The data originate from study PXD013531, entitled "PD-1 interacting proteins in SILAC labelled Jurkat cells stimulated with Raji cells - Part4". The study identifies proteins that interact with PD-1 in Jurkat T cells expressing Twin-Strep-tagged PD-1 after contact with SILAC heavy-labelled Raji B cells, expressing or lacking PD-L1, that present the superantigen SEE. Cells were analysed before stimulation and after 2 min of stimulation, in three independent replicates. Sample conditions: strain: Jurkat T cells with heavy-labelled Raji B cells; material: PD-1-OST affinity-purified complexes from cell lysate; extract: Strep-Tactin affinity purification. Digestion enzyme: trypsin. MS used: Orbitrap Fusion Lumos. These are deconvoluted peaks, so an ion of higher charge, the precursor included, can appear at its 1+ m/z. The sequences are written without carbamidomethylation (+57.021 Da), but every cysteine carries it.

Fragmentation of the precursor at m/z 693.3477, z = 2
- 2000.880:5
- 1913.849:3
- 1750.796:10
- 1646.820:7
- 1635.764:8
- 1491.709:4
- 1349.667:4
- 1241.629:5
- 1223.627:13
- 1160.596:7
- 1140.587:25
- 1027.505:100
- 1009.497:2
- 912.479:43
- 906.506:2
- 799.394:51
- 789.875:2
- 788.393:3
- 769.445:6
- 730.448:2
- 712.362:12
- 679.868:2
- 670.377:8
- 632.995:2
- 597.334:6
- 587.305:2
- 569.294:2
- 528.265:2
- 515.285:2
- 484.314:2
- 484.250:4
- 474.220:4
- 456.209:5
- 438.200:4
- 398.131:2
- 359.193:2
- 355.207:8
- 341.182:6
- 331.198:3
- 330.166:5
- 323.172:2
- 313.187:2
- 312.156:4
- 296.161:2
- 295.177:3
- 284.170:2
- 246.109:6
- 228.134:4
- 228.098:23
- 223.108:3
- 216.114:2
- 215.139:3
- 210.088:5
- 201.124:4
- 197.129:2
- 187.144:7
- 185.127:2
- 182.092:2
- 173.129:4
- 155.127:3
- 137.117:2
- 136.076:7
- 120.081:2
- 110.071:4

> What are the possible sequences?
GSTLDLSDLEAEK[+8.0142] (confidence 0.99)

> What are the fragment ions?
* 137.12 = y_1-H2O
* 155.13 = y_1
* 173.13 = internal-LS-CO
* 187.14 = internal-TL-CO
* 197.13 = internal-TL-H2O
* 201.12 = internal-LS
* 215.14 = internal-TL
* 228.10 = b_3-H2O
* 246.11 = b_3
* 284.17 = y_2
* 312.16 = internal-TLD-H2O
* 330.17 = internal-TLD
* 331.20 = a_4
* 341.18 = b_4-H2O
* 355.21 = y_3
* 359.19 = b_4
* 456.21 = b_5-H2O
* 474.22 = b_5
* 484.25 = y_4
* 569.29 = b_6-H2O
* 587.31 = b_6
* 597.33 = y_5
* 712.36 = y_6
* 799.39 = y_7
* 912.48 = y_8
* 1009.50 = y_9-H2O
* 1027.51 = y_9
* 1140.59 = y_10
* 1223.63 = y_11-H2O
* 1241.63 = y_11

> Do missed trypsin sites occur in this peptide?
Count: 0.